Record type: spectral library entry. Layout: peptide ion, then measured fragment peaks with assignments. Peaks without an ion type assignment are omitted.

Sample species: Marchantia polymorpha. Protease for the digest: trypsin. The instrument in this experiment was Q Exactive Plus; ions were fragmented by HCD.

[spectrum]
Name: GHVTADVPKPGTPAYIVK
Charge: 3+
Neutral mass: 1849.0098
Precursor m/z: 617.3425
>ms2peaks
110.07:19 [imm. H]
129.10:100 [y1-H2O]
130.09:21 [y1-NH3]
136.08:69 [imm. Y]
147.11:35 [y1]
155.08:11 [internal PG]
167.09:24 [a2]
195.09:95 [b2]
226.15:63 [internal PK]
246.18:17 [y2]
256.13:8 [internal PGT]
294.15:45 [b3]
387.18:11 [internal VTAD]
448.22:9 [b5-H2O]
464.27:8 [y9-H2O(2+)]
473.28:21 [y9(2+)]
537.32:10 [y10(2+)]
581.27:40 [b6]
652.34:9 [a7]
662.34:8 [b7-H2O]
664.85:10 [b14(2+)]
680.33:29 [b7]
690.42:14 [y6]
778.94:17 [y15(2+)]
828.47:21 [y16(2+)]
848.49:11 [y8]
945.54:60 [y9]
1170.68:15 [y11]
Conf.: 0.99

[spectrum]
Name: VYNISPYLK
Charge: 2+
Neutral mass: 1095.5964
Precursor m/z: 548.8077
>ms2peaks
129.10:28 [y1-H2O]
130.09:9 [y1-NH3]
136.08:100 [imm. Y]
147.11:23 [y1]
200.14:7 [internal NI-CO]
201.12:11 [internal IS]
228.13:9 [internal NI]
235.14:75 [a2]
260.20:10 [y2]
261.12:6 [internal PY]
263.14:23 [b2]
278.11:12 [internal YN]
348.16:6 [internal SPY]
374.21:7 [internal PYL]
377.18:14 [b3]
520.31:37 [y4]
607.35:31 [y5]
657.32:9 [b6-NH3]
720.43:19 [y6]
817.44:6 [y7-NH3]
834.47:59 [y7]
980.50:7 [y8-NH3]
997.54:15 [y8]
Conf.: 0.99

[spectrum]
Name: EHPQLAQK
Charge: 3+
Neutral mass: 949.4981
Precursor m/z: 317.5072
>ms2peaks
101.07:14 [imm. Q]
102.06:10 [a1]
110.07:17 [imm. H]
129.10:100 [y1-H2O]
130.09:38 [y1-NH3]
147.11:73 [y1]
249.10:42 [b2-H2O]
257.16:16 [y2-H2O]
258.14:36 [y2-NH3]
267.11:29 [b2]
275.17:10 [y2]
294.18:9 [y5(2+)]
346.15:14 [b3-H2O]
346.21:45 [y3]
363.18:10 [internal HPQ]
364.16:9 [b3]
459.29:7 [y4]
474.21:28 [b4-H2O]
492.22:9 [b4]
Conf.: 0.99